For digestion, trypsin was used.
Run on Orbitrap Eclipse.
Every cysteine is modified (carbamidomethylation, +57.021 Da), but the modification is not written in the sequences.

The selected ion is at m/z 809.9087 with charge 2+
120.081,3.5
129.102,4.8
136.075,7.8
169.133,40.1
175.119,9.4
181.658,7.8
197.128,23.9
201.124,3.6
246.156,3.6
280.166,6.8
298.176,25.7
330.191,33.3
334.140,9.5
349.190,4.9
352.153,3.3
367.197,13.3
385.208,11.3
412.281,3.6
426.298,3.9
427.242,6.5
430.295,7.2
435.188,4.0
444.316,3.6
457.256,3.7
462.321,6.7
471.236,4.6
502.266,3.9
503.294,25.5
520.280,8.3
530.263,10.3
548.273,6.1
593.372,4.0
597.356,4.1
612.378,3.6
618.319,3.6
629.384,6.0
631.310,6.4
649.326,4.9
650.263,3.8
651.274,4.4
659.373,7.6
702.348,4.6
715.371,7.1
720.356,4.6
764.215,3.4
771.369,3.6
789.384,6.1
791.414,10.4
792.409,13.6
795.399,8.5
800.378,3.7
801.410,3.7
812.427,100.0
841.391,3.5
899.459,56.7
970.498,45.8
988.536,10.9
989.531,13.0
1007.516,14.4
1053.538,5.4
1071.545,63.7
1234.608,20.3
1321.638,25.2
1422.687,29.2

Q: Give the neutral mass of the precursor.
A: 1617.803 Da, i.e. (m/z − 1.00728) × 2.

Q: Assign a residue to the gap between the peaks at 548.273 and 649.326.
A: The gap equals 101.053 and corresponds to threonine (T), which has a residue mass of 101.048.

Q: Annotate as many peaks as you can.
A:
- y1, 175.12
- y4, 503.29
- y5, 618.32
- y6, 715.37
- y7, 812.43
- y8, 899.46
- y9, 970.50
- y10, 1071.55
- y11, 1234.61
- y12, 1321.64
- y13, 1422.69
- b2, 197.13
- b3, 298.18
- b4, 385.21
- b5, 548.27
- b6, 649.33
- b7, 720.36
- y7-NH3, 795.40
- y10-H2O, 1053.54
- b3-H2O, 280.17
- b4-H2O, 367.20
- b5-H2O, 530.26
- b6-H2O, 631.31
- b7-H2O, 702.35
- b8-H2O, 789.38
- a2, 169.13
- a5, 520.28
- internal VT, 201.12
- internal TSY-H2O, 334.14
- internal TSY, 352.15
- immonium Y, 136.08

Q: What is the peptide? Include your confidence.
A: PVTSYTASPPDNTIR (prob. 99%)

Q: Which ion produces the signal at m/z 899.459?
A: m/z 899.459, ion y8, the last 8 residues (SPPDNTIR), charge 1+.

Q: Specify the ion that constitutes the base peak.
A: The peak at m/z 812.427 is the ion y7, which here means the last 7 residues (PPDNTIR), charge 1+.

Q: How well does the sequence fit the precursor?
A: Expected m/z 809.9072; deviation +1.9 ppm.

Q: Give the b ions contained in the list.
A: b2, b3, b4, b5, b6 and b7.